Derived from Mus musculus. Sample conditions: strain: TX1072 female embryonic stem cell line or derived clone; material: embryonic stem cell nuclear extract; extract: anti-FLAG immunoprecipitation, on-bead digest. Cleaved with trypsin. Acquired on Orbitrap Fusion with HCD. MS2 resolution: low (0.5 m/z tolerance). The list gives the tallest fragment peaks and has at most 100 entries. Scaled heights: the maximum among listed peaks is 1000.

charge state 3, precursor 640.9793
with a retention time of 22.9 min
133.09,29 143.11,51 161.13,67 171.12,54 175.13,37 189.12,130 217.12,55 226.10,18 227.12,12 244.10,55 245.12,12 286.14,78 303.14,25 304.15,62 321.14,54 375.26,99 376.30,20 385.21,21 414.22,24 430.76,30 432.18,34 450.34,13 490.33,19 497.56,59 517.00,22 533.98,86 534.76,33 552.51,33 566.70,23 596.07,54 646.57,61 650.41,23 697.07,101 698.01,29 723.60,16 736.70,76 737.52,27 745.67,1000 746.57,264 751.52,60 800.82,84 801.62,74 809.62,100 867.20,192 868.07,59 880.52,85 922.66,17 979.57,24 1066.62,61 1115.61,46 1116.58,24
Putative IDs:
* STDQPTTSAGDRTLDLSR	confident
Elemental formula: C76H129N25O33
Monoisotopic mass: 1919.9185 Da
Share of listed intensity explained: 65%
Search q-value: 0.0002
Annotated peaks:
m/z 175.13: y1
m/z 375.26: y3
m/z 490.33: y4
m/z 430.76: y7(2+)
m/z 517.00: y9(2+)
m/z 552.51: y10(2+)
m/z 596.07: y11(2+)
m/z 646.57: y12(2+)
m/z 697.07: y13(2+)
m/z 745.67: y14(2+)
m/z 809.62: y15(2+)
m/z 867.20: y16(2+)
m/z 189.12: b2
m/z 304.15: b3
m/z 432.18: b4
m/z 244.10: y2-H2O
m/z 533.98: y15-H2O(3+)
m/z 171.12: b2-H2O
m/z 286.14: b3-H2O
m/z 414.22: b4-H2O
m/z 161.13: a2
m/z 800.82: y15-H2O(2+) or y15-NH3(2+)
m/z 376.30: y3+i